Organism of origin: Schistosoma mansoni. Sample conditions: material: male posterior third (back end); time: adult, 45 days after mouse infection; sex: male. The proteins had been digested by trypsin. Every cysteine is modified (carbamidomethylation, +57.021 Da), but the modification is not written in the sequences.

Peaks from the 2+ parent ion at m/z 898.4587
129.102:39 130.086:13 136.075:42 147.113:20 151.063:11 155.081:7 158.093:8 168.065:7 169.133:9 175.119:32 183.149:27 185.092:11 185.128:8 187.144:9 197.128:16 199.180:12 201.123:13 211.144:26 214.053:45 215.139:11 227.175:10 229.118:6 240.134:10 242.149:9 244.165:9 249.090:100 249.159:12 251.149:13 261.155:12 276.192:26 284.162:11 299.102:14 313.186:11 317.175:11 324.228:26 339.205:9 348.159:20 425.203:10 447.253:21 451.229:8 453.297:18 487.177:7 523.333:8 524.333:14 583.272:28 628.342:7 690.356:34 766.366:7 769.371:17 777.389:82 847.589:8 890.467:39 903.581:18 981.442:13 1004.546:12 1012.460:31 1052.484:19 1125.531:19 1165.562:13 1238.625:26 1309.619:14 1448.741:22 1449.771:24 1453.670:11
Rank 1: TM[Oxidation]VPILIDQSVSAYDK (99%)
PTMs: oxidation on M2 | Monoisotopic mass: 1794.9074 Da | Intensity explained: 34% | Neutral mass: 1794.903 Da | Order not fixed by the main ion series: T1-M2, P4-I5, D8-Q9, S10-V11, S12-A13, Y14-D15
Peak identities: y1 147.113, y3 425.203, y5 583.272, y7 769.371, y9 1012.460, y10 1125.531, y11 1238.625, b2 249.090, b3 348.159, y1-H2O 129.102, y1-NH3 130.086, b2-CH4SO 185.092, b3-CH4SO 284.162, int. PIL 324.228, Y immonium 136.075